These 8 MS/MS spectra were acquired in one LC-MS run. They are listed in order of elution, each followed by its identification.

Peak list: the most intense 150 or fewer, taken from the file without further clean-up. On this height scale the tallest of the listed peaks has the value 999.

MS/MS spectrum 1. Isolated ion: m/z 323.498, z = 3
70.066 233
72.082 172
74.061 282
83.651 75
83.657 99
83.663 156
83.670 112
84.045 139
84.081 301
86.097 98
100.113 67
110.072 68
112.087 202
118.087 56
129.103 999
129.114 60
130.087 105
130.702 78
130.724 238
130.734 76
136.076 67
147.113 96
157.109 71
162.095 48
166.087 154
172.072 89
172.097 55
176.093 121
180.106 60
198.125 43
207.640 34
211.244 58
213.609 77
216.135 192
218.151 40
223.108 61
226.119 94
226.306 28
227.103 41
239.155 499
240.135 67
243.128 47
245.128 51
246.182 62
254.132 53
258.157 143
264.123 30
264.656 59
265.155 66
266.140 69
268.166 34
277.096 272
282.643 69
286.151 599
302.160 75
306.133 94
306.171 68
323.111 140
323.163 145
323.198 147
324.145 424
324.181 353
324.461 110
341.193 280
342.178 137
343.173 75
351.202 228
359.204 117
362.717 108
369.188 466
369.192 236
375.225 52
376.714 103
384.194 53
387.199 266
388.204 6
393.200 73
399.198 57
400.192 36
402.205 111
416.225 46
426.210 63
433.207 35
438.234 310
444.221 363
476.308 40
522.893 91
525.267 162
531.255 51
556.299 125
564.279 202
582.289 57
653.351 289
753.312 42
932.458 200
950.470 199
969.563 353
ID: RETGSSKGF (confidence 99%)
PTMs: none
Elemental formula: C40H65N13O15
Bonds covered: 7 of 8
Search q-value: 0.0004
Peak assignments: 286.151: b2 | 369.188: b3-H2O | 444.221: b4 | 438.234: y4 | 84.081: immonium K-NH3 | 74.061: immonium T | 387.199: b3 | 351.202: y3 | 564.279: y6-H2O | 112.087: immonium R-NH3 | 525.267: y5 | 166.087: y1 | 258.157: a2 | 84.045: immonium E-H2O | 359.204: a3 | 402.205: b8++ | 213.609: b4-H2O++ | 393.200: b8-H2O++ | 282.643: y6-H2O++ | 426.210: b4-H2O | 223.108: y2 | 129.114: a1 | 582.289: y6 | 254.132: y5-H2O++ | 531.255: b5 | 416.225: a4 | 388.204: b3 isotope

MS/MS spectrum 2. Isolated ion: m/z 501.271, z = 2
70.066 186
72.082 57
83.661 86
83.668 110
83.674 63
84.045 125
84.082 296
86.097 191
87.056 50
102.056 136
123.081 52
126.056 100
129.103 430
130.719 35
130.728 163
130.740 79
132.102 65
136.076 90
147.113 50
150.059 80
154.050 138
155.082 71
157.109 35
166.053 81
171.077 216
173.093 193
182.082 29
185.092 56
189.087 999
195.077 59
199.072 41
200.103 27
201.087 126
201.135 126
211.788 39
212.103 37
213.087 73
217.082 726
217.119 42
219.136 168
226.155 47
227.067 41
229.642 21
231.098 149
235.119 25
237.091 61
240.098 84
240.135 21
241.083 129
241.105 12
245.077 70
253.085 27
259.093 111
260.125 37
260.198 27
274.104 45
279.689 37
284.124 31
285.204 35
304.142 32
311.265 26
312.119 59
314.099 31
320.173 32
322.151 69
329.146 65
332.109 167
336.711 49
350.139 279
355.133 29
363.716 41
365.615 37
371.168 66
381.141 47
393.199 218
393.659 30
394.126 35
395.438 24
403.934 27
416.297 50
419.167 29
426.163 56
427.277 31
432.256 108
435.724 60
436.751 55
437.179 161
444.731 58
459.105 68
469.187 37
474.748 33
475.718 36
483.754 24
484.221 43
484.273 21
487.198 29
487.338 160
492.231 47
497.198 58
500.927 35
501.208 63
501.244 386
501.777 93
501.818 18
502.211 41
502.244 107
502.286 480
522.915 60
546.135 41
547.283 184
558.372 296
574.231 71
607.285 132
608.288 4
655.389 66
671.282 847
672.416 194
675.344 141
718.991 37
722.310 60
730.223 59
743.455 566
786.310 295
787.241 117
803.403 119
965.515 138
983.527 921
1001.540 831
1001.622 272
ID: EEANAARKL (confidence 99%)
PTMs: none
Elemental formula: C41H72N14O15
Bonds covered: 8 of 8
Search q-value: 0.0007
Peak assignments: 1001.540: p | 743.455: y7 | 84.082: immonium K-NH3 | 558.372: y5 | 672.416: y6 | 86.097: immonium L/I | 487.338: y4 | 231.098: a2 | 102.056: a1 | 241.083: b2-H2O | 84.045: immonium E-H2O | 259.093: b2 | 655.389: y6-NH3 | 132.102: y1 | 435.724: b8++ | 312.119: b3-H2O | 497.198: b5-H2O | 426.163: b4-H2O | 436.751: y8++ | 87.056: immonium N | 416.297: y3 | 336.711: y6++ | 363.716: y7-NH3++ | 279.689: y5++ | 260.198: y2
Another precursor seems to contribute: SEDPSHPSM(ox) [z=2] - 166.053: y1 | 217.082: b2 | 253.085: y2 | 332.109: b3 | 350.139: y3 | 487.198: y4 | 574.231: y5 | 671.282: y6 | 786.310: y7

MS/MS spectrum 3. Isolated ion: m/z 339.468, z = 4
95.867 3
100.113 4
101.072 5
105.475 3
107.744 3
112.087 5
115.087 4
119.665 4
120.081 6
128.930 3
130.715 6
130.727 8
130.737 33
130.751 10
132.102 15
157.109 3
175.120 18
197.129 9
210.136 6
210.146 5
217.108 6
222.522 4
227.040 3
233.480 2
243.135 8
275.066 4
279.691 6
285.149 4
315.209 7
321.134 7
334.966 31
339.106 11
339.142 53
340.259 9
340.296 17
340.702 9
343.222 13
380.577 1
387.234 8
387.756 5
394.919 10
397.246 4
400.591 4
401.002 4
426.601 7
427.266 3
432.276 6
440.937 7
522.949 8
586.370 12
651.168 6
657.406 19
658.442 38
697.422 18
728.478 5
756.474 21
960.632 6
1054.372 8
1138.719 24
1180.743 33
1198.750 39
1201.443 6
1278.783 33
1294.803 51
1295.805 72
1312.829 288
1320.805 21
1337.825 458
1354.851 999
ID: RRLRDLLTRR (confidence 90%)
PTMs: none
Elemental formula: C56H107N25O14
Bonds covered: 6 of 9
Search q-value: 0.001
Peak assignments: 1354.851: p | 1198.750: y9 | 658.442: y5 | 1180.743: b9 | 334.966: p-H2O++++ | 175.120: y1 | 697.422: b5 | 387.234: y6++ | 432.276: y3 | 112.087: immonium R-NH3 | 397.246: b6-NH3++ | 157.109: b2++

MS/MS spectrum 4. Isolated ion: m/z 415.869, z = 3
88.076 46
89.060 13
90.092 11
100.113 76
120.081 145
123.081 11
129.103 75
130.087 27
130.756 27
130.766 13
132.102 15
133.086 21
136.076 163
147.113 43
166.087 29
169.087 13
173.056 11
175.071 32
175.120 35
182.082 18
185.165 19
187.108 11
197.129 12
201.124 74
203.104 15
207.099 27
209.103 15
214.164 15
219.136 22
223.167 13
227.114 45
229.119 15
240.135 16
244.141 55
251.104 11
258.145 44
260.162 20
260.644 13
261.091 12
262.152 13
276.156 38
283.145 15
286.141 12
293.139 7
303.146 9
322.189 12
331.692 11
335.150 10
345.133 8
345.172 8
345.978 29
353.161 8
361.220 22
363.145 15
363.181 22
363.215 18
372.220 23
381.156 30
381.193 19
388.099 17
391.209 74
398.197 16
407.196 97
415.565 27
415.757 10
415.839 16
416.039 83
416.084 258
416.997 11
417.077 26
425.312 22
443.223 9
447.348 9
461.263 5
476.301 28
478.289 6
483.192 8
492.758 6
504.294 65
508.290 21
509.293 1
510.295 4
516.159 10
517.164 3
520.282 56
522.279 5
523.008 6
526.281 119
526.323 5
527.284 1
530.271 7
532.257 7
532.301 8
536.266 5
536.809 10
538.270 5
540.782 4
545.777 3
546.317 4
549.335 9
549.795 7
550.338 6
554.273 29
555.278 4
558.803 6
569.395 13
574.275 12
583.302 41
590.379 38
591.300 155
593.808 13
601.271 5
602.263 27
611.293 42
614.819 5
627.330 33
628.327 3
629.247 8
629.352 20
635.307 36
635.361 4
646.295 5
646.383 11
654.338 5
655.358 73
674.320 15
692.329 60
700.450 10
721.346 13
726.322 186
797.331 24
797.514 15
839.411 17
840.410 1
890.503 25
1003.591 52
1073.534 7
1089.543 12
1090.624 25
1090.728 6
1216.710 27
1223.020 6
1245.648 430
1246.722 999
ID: SRFYGDLMEK (confidence 99%)
PTMs: none
Elemental formula: C55H84N14O17S
Bonds covered: 8 of 9
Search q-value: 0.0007
Peak assignments: 726.322: b6 | 136.076: immonium Y | 120.081: immonium F | 526.281: a4 | 407.196: y3 | 129.103: y1-H2O | 391.209: b3 | 692.329: y6 | 520.282: y4 | 244.141: b2 | 227.114: b2-NH3 | 258.145: y2-H2O | 147.113: y1 | 611.293: b5 | 583.302: a5 | 276.156: y2 | 635.307: y5 | 554.273: b4 | 130.087: y1-NH3 | 363.215: a3 | 839.411: b7 | 674.320: y6-H2O | 260.644: y4++ | 286.141: int(GDL) | 536.266: b4-H2O | 555.278: b4 isotope | 840.410: b7 isotope | 527.284: a4 isotope

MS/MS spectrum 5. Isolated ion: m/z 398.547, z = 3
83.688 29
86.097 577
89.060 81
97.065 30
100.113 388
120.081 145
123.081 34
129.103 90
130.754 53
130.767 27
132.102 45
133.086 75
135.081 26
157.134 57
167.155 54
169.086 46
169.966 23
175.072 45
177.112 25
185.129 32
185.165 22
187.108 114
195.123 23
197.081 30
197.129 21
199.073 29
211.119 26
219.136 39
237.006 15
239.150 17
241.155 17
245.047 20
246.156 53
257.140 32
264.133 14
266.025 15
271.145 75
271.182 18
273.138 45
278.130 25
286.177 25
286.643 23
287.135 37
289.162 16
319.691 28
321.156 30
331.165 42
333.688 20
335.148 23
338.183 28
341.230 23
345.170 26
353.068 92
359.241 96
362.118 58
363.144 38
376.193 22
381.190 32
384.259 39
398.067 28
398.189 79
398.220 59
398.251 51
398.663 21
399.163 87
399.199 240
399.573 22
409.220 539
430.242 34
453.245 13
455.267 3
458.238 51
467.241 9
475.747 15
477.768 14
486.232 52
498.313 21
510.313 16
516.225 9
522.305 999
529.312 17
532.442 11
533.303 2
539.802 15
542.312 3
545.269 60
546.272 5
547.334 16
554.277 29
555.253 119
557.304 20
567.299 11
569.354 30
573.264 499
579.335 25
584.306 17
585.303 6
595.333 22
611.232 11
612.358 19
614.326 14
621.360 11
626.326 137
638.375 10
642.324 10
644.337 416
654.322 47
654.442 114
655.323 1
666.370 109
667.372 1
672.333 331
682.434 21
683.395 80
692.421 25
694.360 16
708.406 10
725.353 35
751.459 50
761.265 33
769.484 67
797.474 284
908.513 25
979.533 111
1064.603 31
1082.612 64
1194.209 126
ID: DVRDSVLARY (confidence 99%)
PTMs: none
Elemental formula: C51H84N16O17
Bonds covered: 7 of 9
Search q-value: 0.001
Peak assignments: 522.305: y4 | 86.097: immonium L/I | 409.220: y3 | 573.264: b5 | 644.337: a6 | 672.333: b6 | 555.253: b5-H2O | 187.108: a2 | 979.533: y8 | 545.269: a5 | 157.134: int(LA-CO) | 486.232: b4 | 458.238: a4 | 654.322: b6-H2O | 287.135: b5++ | 185.129: int(LA) | 321.156: y2-NH3 | 338.183: y2 | 278.130: b5-H2O++ | 341.230: int(LAR) | 539.802: y9++ | 708.406: y6 | 546.272: a5 isotope | 655.323: b6-H2O isotope

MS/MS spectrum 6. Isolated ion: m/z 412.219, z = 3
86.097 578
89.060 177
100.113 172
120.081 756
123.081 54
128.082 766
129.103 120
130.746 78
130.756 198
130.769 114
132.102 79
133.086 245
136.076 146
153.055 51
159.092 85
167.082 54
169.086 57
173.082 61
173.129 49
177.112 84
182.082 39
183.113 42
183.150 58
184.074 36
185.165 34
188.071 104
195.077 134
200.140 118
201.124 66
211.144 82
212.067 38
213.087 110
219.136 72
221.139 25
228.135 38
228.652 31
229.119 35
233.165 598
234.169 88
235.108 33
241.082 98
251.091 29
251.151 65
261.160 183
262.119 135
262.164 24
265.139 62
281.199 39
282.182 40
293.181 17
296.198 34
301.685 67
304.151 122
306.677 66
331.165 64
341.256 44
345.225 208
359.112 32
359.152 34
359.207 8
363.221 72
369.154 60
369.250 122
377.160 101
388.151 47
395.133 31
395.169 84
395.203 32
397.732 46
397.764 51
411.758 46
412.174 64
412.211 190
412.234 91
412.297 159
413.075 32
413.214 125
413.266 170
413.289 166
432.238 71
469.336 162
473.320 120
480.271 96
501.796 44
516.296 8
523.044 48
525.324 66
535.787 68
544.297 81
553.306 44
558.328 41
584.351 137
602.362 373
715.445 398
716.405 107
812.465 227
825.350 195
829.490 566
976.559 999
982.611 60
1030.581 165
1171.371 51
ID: EEFNIEKGRL (confidence 99%)
PTMs: none
Elemental formula: C54H87N15O18
Bonds covered: 8 of 9
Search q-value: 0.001
Peak assignments: 976.559: y8 | 120.081: immonium F | 86.097: immonium L/I | 829.490: y7 | 715.445: y6 | 602.362: y5 | 812.465: y7-NH3 | 345.225: y3 | 584.351: y5-H2O | 262.119: int(FN) | 473.320: y4 | 200.140: int(NI-CO) | 241.082: b2-H2O | 480.271: y8-NH3++ | 544.297: y9-H2O++ | 132.102: y1 | 301.685: y5++ | 388.151: b3-H2O | 553.306: y9++ | 228.135: int(NI) | 228.652: y4-NH3++

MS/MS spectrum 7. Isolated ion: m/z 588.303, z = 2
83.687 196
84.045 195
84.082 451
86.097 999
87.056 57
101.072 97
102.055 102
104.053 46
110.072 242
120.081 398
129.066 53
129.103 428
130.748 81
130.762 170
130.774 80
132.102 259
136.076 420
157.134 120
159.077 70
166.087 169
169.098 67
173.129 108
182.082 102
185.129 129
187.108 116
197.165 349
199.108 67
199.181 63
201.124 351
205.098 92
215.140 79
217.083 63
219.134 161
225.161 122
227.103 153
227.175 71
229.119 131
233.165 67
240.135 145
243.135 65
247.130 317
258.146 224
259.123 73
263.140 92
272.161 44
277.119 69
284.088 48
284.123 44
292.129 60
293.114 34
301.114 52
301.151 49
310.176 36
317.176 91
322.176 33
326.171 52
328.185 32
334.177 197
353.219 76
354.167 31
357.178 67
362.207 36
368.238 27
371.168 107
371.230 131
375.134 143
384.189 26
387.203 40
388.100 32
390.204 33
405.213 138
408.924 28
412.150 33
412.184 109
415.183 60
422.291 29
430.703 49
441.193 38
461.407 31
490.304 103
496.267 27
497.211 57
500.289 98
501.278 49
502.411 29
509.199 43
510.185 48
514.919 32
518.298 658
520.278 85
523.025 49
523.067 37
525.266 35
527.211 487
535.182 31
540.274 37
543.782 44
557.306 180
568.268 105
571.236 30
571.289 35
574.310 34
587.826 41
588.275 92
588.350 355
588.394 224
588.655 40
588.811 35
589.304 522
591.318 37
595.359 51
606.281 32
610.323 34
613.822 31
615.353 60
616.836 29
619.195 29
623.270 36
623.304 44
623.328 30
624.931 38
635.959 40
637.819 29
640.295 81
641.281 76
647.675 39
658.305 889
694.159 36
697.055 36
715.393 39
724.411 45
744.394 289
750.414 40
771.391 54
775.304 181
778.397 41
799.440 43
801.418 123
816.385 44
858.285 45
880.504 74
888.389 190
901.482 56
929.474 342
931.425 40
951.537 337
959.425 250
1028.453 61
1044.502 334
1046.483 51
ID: KEFLPEGQDI (confidence 99%)
PTMs: none
Elemental formula: C53H82N12O18
Bonds covered: 8 of 9
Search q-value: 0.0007
Peak assignments: 86.097: immonium L/I | 658.305: y6 | 518.298: b4 | 527.211: int(PEGQD) | 84.082: immonium K-NH3 | 120.081: immonium F | 929.474: b8 | 1044.502: b9 | 247.130: y2 | 744.394: b6 | 132.102: y1 | 258.146: b2 | 84.045: immonium E-H2O | 240.135: b2-H2O | 405.213: b3 | 229.119: y2-H2O | 801.418: b7 | 412.184: int(PEGQ) | 490.304: a4 | 102.055: immonium E | 500.289: b4-H2O | 101.072: immonium Q | 640.295: y6-H2O | 641.281: y6-NH3 | 357.178: y3-H2O | 615.353: b5 | 415.183: y4-NH3 | 901.482: a8 | 771.391: y7 | 301.114: int(GQD) | 284.123: int(PEG) | 387.203: b3-H2O | 390.204: int(EFL)

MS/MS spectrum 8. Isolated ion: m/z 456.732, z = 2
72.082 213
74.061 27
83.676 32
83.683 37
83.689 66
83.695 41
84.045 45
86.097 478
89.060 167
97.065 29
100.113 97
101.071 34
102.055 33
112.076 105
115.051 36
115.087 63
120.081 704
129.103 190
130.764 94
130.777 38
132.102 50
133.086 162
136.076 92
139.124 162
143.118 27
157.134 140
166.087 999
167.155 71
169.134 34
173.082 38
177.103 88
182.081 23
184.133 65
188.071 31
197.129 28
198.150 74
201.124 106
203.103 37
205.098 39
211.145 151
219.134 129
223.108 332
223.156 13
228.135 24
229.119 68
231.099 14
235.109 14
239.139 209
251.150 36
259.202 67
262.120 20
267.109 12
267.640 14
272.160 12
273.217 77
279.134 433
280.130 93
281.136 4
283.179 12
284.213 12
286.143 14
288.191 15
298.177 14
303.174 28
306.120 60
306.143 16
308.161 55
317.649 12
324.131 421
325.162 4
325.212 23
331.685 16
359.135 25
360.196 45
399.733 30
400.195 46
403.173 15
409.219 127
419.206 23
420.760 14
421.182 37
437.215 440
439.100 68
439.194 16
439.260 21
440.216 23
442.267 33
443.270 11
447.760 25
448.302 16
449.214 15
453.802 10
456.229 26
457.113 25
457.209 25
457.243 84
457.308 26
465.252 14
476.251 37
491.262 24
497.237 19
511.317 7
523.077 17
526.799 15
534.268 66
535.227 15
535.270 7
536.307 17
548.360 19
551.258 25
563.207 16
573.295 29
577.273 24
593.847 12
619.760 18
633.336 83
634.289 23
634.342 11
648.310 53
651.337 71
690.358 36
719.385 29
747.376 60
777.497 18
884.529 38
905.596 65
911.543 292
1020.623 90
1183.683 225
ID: GEHLPVGGF (confidence 99%)
PTMs: none
Elemental formula: C42H61N11O12
Bonds covered: 6 of 8
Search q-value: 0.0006
Peak assignments: 166.087: y1 | 120.081: immonium F | 86.097: immonium L/I | 437.215: b4 | 324.131: b3 | 223.108: y2 | 72.082: immonium V | 211.145: int(LP) | 409.219: a4 | 280.130: y3 | 633.336: b6 | 534.268: b5 | 747.376: b8 | 306.120: b3-H2O | 84.045: immonium E-H2O | 205.098: y2-H2O | 476.251: y5 | 690.358: b7 | 115.051: int(GG) | 251.150: int(HL) | 169.134: int(PV-CO) | 102.055: immonium E | 719.385: a8 | 197.129: int(PV) | 419.206: b4-H2O | 262.120: y3-H2O | 267.640: b5++ | 223.156: int(HL-CO) | 267.109: int(EH) | 634.342: b6 isotope | 535.270: b5 isotope | 281.136: y3 isotope
Another precursor seems to contribute: ALYDKTKRIFL [z=3] - 132.102: y1 | 548.360: y4 | 777.497: y6 | 905.596: y7 | 1020.623: y8 | 1183.683: y9

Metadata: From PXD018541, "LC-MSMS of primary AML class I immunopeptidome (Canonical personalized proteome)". The sample under study is from Homo sapiens. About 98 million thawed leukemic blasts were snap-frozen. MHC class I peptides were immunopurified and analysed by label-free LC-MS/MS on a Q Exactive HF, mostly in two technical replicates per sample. Conditions of this sample: material: xenograft tumor from NSG mouse; clinical group: acute myeloid leukemia; extract: MHC class I peptides. The workflow contained no protease digestion step. Data acquired on Q Exactive HF.